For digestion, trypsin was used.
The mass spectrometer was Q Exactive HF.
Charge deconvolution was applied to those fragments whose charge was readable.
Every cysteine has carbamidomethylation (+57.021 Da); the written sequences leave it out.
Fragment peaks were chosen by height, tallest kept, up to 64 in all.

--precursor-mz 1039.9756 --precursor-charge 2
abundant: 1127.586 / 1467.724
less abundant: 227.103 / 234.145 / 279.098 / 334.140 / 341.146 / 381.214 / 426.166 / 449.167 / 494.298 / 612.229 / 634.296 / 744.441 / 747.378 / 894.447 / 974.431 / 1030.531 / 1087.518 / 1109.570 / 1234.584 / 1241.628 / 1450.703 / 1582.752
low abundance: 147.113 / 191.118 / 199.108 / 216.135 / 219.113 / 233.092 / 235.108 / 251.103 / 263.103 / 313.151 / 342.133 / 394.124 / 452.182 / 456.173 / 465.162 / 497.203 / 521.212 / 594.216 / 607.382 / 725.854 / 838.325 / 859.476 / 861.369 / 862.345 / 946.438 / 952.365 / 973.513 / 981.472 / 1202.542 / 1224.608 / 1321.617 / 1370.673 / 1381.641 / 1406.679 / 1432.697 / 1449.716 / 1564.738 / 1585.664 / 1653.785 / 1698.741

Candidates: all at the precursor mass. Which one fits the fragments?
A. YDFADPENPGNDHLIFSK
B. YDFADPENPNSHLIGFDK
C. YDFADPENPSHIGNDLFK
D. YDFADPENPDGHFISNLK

Best fit: A
For the b and y ions, the match counts are 23 for A, 14 for B, 14 for C and 14 for D.

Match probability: 99%
Assigned peaks: 147.113 [y1]; 191.118 [internal FA-CO]; 199.108 [internal PE-CO]; 216.135 [y2-H2O]; 219.113 [internal FA]; 227.103 [internal PE]; 234.145 [y2]; 235.108 [internal FS]; 251.103 [a2]; 263.103 [internal DF]; 279.098 [b2]; 334.140 [internal DFA]; 341.146 [internal PEN]; 381.214 [y3]; 426.166 [b3]; 449.167 [internal DFAD]; 456.173 [internal DPEN]; 494.298 [y4]; 497.203 [b4]; 521.212 [internal PGNDH]; 594.216 [b5-H2O]; 607.382 [y5]; 612.229 [b5]; 634.296 [internal PGNDHL]; 725.854 [y13-NH3++]; 744.441 [y6]; 838.325 [b7]; 859.476 [y7]; 952.365 [b8]; 973.513 [y8]; 1030.531 [y9]; 1109.570 [y10-H2O]; 1127.586 [y10]; 1224.608 [y11-NH3]; 1241.628 [y11]; 1370.673 [y12]; 1449.716 [y13-H2O]; 1450.703 [y13-NH3]; 1467.724 [y13]; 1564.738 [y14-H2O]; 1582.752 [y14]; 1585.664 [b14]; 1653.785 [y15]; 1698.741 [b15]